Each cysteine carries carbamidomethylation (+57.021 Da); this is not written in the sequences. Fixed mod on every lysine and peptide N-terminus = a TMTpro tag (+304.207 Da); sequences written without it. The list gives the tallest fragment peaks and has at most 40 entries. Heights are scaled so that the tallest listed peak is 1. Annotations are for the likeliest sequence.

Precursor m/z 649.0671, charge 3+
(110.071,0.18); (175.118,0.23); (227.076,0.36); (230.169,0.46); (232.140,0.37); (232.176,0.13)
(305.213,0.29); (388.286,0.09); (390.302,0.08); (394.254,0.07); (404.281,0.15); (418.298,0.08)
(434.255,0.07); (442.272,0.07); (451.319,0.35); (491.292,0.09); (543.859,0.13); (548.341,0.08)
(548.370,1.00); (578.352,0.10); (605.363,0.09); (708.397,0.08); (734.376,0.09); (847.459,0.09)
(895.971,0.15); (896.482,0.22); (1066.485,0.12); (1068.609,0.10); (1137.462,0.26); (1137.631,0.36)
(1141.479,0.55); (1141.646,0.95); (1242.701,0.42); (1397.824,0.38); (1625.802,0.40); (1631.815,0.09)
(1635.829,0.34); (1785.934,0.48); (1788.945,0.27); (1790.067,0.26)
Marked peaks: 305.213: cleaved tag, 404.281: b1, 451.319: y1, 548.341: b4-17^2, 548.370: y2, 1397.824: b7
Best hit: VKEFGIDPK (highly likely)
PTMs: only the fixed ones; Calculated mass: 1944.1866 Da; Precursor error: -3.7 ppm; Share of listed intensity explained: 22%; Bond coverage: 3 of 8; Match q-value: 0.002; Source protein: Glucose-6-phosphate isomerase (Gpi, Q6P6V0); Measured neutral mass: 1944.179 Da; Order taken from the database: K2-D7

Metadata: The sample material stems from Rattus norvegicus. Experimental condition: material: primary neurons. Cleaved with trypsin. Spectra from Orbitrap Exploris 480. Multiply charged fragments may be listed at their singly charged m/z, since the data were charge-deconvoluted.